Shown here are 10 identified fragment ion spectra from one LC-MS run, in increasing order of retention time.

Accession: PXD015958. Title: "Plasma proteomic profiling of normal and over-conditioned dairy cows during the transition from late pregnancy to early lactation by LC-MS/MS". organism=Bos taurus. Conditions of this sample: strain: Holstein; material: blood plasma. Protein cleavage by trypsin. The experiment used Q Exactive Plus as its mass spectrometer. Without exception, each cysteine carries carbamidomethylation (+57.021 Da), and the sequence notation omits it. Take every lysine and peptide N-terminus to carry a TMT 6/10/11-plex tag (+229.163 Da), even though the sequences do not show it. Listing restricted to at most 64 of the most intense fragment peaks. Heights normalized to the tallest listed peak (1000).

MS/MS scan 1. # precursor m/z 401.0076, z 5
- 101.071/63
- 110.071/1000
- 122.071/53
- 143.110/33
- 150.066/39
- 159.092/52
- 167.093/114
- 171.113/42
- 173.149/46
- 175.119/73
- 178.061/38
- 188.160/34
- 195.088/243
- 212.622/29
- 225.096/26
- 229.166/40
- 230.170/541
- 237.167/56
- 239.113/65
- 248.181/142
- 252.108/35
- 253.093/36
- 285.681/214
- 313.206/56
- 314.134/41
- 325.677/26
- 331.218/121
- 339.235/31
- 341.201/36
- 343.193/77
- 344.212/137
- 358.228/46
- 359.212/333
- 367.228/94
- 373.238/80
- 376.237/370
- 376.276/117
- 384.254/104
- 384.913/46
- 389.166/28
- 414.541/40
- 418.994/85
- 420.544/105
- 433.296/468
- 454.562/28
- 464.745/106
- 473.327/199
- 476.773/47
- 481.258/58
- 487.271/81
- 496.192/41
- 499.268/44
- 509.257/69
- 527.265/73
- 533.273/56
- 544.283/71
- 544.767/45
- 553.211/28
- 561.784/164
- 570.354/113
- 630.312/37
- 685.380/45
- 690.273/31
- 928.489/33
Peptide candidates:
1) EQGPTHGHGWDHGK [99%]
Elemental formula: C82[13C]8H131N25[15N]2O25
Measured neutral mass: 2000.002 Da
Matched peaks:
- 101.071: Imm-Q
- 110.071: Imm-H
- 159.092: Imm-W
- 167.093: internal-HG-CO
- 195.088: internal-HG
- 225.096: internal-DH-CO
- 230.170: cleaved tag
- 239.113: internal-TH
- 252.108: internal-GHG
- 253.093: internal-DH
- 285.681: y3++
- 331.218: a1
- 343.193: y4++
- 359.212: b1
- 376.276: y1
- 389.166: internal-HGHG
- 420.544: y9+++
- 433.296: y2
- 464.745: y6++
- 487.271: b2
- 496.192: internal-HGWD
- 527.265: b3-NH3
- 533.273: y7++
- 561.784: y8++
- 570.354: y3
- 630.312: y9++
- 685.380: y4
- 928.489: y6

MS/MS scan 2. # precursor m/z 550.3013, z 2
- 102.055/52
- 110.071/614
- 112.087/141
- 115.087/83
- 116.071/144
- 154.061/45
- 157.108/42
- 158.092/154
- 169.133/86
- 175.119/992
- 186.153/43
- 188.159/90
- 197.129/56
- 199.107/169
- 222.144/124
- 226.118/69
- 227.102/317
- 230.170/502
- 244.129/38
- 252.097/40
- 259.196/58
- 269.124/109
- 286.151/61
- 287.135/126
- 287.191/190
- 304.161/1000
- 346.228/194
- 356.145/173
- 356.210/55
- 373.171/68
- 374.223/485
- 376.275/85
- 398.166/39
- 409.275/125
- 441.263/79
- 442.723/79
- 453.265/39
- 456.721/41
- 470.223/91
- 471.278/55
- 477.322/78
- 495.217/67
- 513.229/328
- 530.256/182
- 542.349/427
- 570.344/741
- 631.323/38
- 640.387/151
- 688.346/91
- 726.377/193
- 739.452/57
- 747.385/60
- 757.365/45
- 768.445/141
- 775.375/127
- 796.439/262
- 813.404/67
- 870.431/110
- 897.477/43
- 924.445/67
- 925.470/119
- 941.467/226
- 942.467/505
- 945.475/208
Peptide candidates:
1) GSPVPEER [99%]
Elemental formula: C44[13C]4H79N12[15N]O16
Measured neutral mass: 1098.588 Da
Matched peaks:
- 102.055: Imm-E
- 112.087: Imm-R-NH3
- 157.108: y1-H2O
- 158.092: y1-NH3
- 169.133: internal-PV-CO
- 175.119: y1
- 197.129: internal-PV
- 199.107: internal-PE-CO
- 227.102: internal-PE
- 230.170: cleaved tag
- 259.196: a1
- 286.151: y2-H2O
- 287.135: y2-NH3
- 287.191: b1
- 304.161: y2
- 346.228: a2
- 356.145: internal-PEE
- 356.210: b2-H2O
- 374.223: b2
- 453.265: b3-H2O
- 471.278: b3
- 513.229: y4-NH3
- 530.256: y4
- 542.349: a4
- 570.344: b4
- 726.377: y6
- 768.445: a6
- 796.439: b6
- 813.404: y7
Probably co-isolated: EGSQGSHVYTK/3 at m/z 550.97, with y1 376.275, y2 477.322, b4 631.323, y3 640.387, b5 688.346, y4 739.452, b6 775.375

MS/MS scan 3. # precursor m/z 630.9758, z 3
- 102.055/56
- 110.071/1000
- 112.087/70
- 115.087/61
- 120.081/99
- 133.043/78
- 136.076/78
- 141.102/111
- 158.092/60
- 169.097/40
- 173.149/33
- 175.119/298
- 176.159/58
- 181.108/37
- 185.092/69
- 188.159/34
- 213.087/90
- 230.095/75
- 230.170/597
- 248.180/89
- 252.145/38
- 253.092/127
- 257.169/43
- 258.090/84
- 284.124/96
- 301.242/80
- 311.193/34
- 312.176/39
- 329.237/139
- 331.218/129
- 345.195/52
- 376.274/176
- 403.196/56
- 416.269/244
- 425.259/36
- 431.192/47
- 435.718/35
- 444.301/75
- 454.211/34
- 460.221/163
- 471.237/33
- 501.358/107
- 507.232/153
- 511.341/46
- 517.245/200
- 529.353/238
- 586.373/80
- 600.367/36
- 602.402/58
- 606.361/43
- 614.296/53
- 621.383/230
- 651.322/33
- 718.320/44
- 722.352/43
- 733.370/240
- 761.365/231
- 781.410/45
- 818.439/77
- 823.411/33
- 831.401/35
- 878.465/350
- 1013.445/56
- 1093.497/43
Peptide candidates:
1) DDGPFHDPCPVIHR [99%]
Elemental formula: C80[13C]4H124N23[15N]O24S
Measured neutral mass: 1889.906 Da
Matched peaks:
- 110.071: Imm-H
- 112.087: Imm-R-NH3
- 120.081: Imm-F
- 133.043: Imm-C(cam)
- 158.092: y1-NH3
- 175.119: y1
- 185.092: internal-DP-CO
- 213.087: internal-DP
- 230.095: internal-PC-CO
- 230.170: cleaved tag
- 253.092: internal-HD
- 258.090: internal-PC
- 311.193: y5++
- 312.176: y2
- 345.195: b1
- 425.259: y3
- 454.211: internal-PCPV
- 460.221: b2
- 507.232: b7++
- 517.245: b3
- 614.296: b4
- 621.383: y5
- 733.370: a5
- 761.365: b5
- 781.410: y6
- 878.465: y7
- 1013.445: b7

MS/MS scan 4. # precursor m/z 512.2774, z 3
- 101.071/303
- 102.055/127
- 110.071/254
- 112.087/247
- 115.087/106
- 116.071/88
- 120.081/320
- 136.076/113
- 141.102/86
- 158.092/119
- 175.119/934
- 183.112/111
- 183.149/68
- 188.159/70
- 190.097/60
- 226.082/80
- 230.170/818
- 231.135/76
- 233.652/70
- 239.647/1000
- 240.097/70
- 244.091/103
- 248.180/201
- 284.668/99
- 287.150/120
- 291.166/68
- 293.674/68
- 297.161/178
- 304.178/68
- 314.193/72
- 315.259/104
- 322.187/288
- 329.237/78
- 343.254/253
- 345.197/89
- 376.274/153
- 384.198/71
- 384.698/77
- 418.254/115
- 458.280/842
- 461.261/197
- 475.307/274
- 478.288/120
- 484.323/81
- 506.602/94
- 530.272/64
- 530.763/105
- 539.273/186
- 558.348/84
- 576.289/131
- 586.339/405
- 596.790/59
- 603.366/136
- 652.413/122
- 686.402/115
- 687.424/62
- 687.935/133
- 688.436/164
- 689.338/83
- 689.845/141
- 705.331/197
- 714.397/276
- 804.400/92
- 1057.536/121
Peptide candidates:
1) LDQQVEDFRR [99%]
Elemental formula: C63[13C]4H108N19[15N]O21
Measured neutral mass: 1533.810 Da
Matched peaks:
- 101.071: Imm-Q
- 102.055: Imm-E
- 112.087: Imm-R-NH3
- 120.081: Imm-F
- 158.092: y1-NH3
- 175.119: y1
- 230.170: cleaved tag
- 231.135: y3-NH3++
- 239.647: y3++
- 244.091: internal-DQ
- 297.161: y4++
- 304.178: internal-FR
- 314.193: y2-NH3
- 315.259: a1
- 343.254: b1
- 458.280: b2
- 461.261: y3-NH3
- 478.288: y3
- 506.602: p-NH3+++
- 530.272: y8-H2O++
- 530.763: y8-NH3++
- 539.273: y8++
- 558.348: a3
- 576.289: y4-NH3
- 586.339: b3
- 596.790: y9++
- 686.402: a4
- 705.331: y5-NH3
- 714.397: b4
- 804.400: y6-NH3
- 1057.536: b7

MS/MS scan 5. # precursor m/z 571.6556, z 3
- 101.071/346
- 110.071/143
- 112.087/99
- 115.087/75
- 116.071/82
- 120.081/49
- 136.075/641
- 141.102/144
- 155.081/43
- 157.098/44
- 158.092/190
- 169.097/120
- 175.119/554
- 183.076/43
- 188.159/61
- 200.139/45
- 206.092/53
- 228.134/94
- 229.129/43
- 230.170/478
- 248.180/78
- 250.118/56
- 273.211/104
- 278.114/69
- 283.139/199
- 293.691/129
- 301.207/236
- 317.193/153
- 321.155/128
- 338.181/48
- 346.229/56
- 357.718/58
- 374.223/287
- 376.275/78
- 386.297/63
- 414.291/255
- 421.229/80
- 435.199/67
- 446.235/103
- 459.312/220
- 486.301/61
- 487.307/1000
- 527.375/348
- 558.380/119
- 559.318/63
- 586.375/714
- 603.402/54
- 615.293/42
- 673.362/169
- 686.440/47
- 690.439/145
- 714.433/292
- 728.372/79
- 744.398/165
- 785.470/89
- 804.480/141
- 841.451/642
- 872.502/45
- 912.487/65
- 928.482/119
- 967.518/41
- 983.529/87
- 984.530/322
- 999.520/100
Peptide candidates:
1) GSLVQASPANLEAAR [99%]
Elemental formula: C70[13C]4H126N21[15N]O24
Measured neutral mass: 1711.945 Da
Matched peaks:
- 101.071: Imm-Q
- 112.087: Imm-R-NH3
- 141.102: internal-PA-CO
- 158.092: y1-NH3
- 169.097: internal-PA
- 175.119: y1
- 200.139: internal-VQ-CO
- 228.134: internal-VQ
- 229.129: y2-NH3
- 230.170: cleaved tag
- 283.139: internal-PAN
- 317.193: y3
- 346.229: a2
- 374.223: b2
- 421.229: y8++
- 446.235: y4
- 459.312: a3
- 487.307: b3
- 558.380: a4
- 559.318: y5
- 586.375: b4
- 673.362: y6
- 686.440: a5
- 714.433: b5
- 744.398: y7
- 785.470: b6
- 841.451: y8
- 872.502: b7
- 928.482: y9
- 999.520: y10
Probably co-isolated: AILYNYR/2 at m/z 571.33, with y2 338.181, b2 414.291, b3 527.375, b4 690.439, y5 728.372, b5 804.480

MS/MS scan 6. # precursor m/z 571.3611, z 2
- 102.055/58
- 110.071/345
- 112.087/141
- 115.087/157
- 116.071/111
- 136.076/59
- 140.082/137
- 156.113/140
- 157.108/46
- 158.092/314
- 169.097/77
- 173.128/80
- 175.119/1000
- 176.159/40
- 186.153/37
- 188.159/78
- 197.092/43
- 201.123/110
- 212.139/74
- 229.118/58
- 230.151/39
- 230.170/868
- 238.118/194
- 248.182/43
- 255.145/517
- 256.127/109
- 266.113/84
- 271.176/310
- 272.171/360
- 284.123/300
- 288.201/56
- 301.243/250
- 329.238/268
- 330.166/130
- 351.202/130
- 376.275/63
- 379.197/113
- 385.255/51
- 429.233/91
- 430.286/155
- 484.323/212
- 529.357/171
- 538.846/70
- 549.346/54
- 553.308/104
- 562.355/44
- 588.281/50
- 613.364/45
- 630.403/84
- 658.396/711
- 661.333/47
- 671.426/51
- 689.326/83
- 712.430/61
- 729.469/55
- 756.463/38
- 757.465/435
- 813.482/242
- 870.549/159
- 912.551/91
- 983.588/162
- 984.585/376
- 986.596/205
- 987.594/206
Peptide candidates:
1) VTVEVIPR [99%]
Elemental formula: C49[13C]4H93N12[15N]O14
Measured neutral mass: 1140.708 Da
Matched peaks:
- 102.055: Imm-E
- 112.087: Imm-R-NH3
- 157.108: y1-H2O
- 158.092: y1-NH3
- 173.128: internal-TV-CO
- 175.119: y1
- 201.123: internal-TV
- 229.118: internal-VE
- 230.170: cleaved tag
- 255.145: y2-NH3
- 272.171: y2
- 301.243: a1
- 329.238: b1
- 330.166: internal-TVE
- 385.255: y3
- 429.233: internal-TVEV
- 430.286: b2
- 484.323: y4
- 529.357: b3
- 562.355: p-H2O++
- 613.364: y5
- 630.403: a4
- 658.396: b4
- 712.430: y6
- 729.469: a5
- 757.465: b5
- 813.482: y7
- 870.549: b6

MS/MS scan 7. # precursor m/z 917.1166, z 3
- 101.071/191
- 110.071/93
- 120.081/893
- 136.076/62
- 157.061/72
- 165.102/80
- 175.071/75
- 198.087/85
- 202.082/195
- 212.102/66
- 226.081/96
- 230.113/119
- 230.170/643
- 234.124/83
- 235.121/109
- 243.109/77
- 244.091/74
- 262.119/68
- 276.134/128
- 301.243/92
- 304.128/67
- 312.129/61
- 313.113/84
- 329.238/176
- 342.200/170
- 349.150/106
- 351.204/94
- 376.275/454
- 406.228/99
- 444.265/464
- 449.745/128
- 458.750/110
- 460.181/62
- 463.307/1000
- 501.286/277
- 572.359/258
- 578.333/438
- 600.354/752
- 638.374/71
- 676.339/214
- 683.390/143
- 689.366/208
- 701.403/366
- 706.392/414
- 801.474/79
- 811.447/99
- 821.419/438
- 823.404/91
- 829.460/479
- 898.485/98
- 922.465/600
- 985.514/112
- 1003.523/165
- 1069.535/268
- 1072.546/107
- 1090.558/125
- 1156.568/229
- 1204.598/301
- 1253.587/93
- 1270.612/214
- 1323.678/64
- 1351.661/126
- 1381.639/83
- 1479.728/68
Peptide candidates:
1) VDGVTQSSSNFQNSFTDQDSK [99%]
Elemental formula: C110[13C]8H183N29[15N]2O44
Measured neutral mass: 2748.328 Da
Matched peaks:
- 101.071: Imm-Q
- 120.081: Imm-F
- 157.061: internal-SS-H2O
- 175.071: internal-SS
- 202.082: internal-SN
- 212.102: internal-TQ-H2O
- 230.113: internal-TQ
- 230.170: cleaved tag
- 234.124: internal-NF-CO
- 243.109: internal-QN
- 244.091: internal-DQ
- 262.119: internal-NF
- 276.134: internal-FQ
- 301.243: a1
- 329.238: b1
- 349.150: internal-SNF
- 376.275: y1
- 444.265: b2
- 463.307: y2
- 501.286: b3
- 572.359: a4
- 578.333: y3
- 600.354: b4
- 683.390: b5-H2O
- 689.366: y4-NH3
- 701.403: b5
- 706.392: y4
- 811.447: b6-H2O
- 821.419: y5
- 829.460: b6
- 898.485: b7-H2O
- 922.465: y6
- 985.514: b8-H2O
- 1003.523: b8
- 1069.535: y7
- 1072.546: b9-H2O
- 1090.558: b9
- 1156.568: y8
- 1204.598: b10
- 1253.587: y9-NH3
- 1270.612: y9
- 1323.678: a11
- 1351.661: b11
- 1381.639: y10-NH3
- 1479.728: b12

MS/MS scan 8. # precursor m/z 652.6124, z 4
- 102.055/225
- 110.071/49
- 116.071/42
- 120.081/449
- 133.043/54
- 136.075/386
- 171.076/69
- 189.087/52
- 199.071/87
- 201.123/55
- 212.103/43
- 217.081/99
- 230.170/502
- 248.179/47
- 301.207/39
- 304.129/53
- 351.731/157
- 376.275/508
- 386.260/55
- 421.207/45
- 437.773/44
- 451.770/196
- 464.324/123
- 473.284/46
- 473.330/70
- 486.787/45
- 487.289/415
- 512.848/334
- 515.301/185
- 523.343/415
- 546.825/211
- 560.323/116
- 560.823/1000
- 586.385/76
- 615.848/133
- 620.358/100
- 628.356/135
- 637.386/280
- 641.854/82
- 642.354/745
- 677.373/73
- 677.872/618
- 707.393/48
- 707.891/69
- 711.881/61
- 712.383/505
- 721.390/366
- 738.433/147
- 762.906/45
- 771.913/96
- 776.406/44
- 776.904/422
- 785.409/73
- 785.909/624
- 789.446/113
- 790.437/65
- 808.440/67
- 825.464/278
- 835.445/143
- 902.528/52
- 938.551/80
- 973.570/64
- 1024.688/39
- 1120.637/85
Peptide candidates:
1) KDAEAFYASEVLSTNFK [99%]
Elemental formula: C111[13C]12H190N23[15N]3O35
Measured neutral mass: 2606.420 Da
Matched peaks:
- 102.055: Imm-E
- 120.081: Imm-F
- 136.075: Imm-Y
- 171.076: internal-ST-H2O
- 189.087: internal-ST
- 199.071: internal-SE-H2O
- 201.123: internal-LS
- 217.081: internal-SE
- 230.170: cleaved tag
- 351.731: b2++
- 376.275: y1
- 451.770: b4++
- 487.289: b5++
- 523.343: y2
- 560.823: b6++
- 620.358: y3-NH3
- 637.386: y3
- 642.354: b7++
- 677.872: b8++
- 712.383: b9-H2O++
- 721.390: b9++
- 738.433: y4
- 776.904: b10-H2O++
- 785.909: b10++
- 808.440: y5-NH3
- 825.464: y5
- 835.445: b11++
- 902.528: b4
- 938.551: y6
- 973.570: b5
- 1120.637: b6

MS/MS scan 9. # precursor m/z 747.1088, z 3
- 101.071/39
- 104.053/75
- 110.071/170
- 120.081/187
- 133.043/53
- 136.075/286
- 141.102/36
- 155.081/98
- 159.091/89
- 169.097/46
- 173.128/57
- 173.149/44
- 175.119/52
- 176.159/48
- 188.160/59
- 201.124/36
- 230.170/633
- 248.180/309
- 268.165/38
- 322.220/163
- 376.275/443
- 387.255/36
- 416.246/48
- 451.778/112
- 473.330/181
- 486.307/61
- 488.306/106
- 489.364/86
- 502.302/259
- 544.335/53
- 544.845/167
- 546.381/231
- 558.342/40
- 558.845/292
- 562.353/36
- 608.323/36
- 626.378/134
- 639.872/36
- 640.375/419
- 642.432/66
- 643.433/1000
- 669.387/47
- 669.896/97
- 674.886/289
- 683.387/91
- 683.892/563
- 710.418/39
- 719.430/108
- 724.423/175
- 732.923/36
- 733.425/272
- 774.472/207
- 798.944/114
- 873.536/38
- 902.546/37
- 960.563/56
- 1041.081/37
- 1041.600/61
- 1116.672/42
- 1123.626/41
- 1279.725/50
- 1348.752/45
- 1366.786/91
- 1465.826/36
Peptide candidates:
1) WKETLYSVMPGLK [99%]
Elemental formula: C97[13C]12H174N19[15N]3O25S
Measured neutral mass: 2238.305 Da
Matched peaks:
- 104.053: Imm-M
- 136.075: Imm-Y
- 155.081: internal-PG
- 159.091: Imm-W
- 230.170: cleaved tag
- 268.165: internal-PGL
- 322.220: y4++
- 376.275: y1
- 387.255: b2++
- 416.246: b1
- 451.778: b3++
- 489.364: y2
- 502.302: b4++
- 546.381: y3
- 558.845: b5++
- 640.375: b6++
- 643.433: y4
- 669.387: y10++
- 674.886: b7-H2O++
- 683.892: b7++
- 724.423: b8-H2O++
- 733.425: b8++
- 774.472: y5
- 798.944: b9++
- 873.536: y6
- 902.546: b3
- 960.563: y7
- 1116.672: b5
- 1123.626: y8
- 1279.725: b6
- 1348.752: b7-H2O
- 1366.786: b7
- 1465.826: b8

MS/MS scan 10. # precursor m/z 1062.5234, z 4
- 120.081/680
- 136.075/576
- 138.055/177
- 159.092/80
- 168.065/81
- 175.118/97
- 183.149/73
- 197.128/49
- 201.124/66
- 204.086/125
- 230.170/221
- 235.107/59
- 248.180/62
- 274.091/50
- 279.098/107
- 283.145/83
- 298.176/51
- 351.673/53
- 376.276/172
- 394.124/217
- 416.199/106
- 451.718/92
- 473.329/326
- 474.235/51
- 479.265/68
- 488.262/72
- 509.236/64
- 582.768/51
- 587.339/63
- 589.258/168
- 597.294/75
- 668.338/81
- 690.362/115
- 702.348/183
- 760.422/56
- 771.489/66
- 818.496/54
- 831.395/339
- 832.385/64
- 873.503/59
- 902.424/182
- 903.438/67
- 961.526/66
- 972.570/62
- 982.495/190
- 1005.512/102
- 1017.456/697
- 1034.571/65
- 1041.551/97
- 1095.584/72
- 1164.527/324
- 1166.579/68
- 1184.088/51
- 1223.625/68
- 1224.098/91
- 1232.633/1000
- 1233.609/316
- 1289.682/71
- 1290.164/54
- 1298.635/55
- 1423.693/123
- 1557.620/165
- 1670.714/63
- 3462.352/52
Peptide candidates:
1) EDDLEADFYDDLIPLEDNKDQEALGSGLATSSFR [99%]
Elemental formula: C179[13C]8H286N42[15N]2O68
Measured neutral mass: 4246.064 Da
Matched peaks:
- 120.081: Imm-F
- 136.075: Imm-Y
- 175.118: y1
- 230.170: cleaved tag
- 235.107: internal-SF
- 279.098: internal-YD
- 394.124: internal-YDD
- 474.235: b2
- 589.258: b3
- 597.294: y5
- 668.338: y6
- 702.348: b4
- 831.395: b5
- 902.424: b6
- 982.495: y10
- 1005.512: y17++
- 1017.456: b7
- 1095.584: y11
- 1164.527: b8
- 1184.088: y20++
- 1223.625: y21-H2O++
- 1224.098: y21-NH3++
- 1232.633: y21++
- 1423.693: y14
- 1557.620: b11
- 1670.714: b12